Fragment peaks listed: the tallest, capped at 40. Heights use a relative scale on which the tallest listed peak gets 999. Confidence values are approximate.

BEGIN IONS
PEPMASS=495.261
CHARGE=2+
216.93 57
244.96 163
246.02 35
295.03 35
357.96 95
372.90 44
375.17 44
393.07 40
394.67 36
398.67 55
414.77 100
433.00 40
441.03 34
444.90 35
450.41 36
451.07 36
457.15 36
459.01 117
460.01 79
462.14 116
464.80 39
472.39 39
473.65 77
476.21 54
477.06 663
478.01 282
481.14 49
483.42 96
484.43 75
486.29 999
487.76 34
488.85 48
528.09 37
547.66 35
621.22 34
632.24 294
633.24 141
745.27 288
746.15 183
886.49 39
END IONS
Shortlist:
- DEIGLSLDK, 98%
Mods: none
Monoisotopic mass: 988.5077 Da
Share of listed intensity explained: 47%
Bond coverage: 4 of 8
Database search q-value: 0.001
Residues the ladder does not order: D1-E2, G4-L5, L7-K9
Fragment assignments:
216.93 → a2
244.96 → b2
357.96 → b3
375.17 → y3
462.14 → y4
486.29 → prec-H2O(2+)
528.09 → b5
632.24 → y6
633.24 → y6 13C
745.27 → y7

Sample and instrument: Sample origin: Ceratopteris richardii. The sample: run type: fraction series; material: frond extract; extract: native extract, size exclusion chromatography. Digestion: trypsin. Mass spectrometer: Orbitrap Fusion. MS2 resolution: low (0.5 m/z tolerance).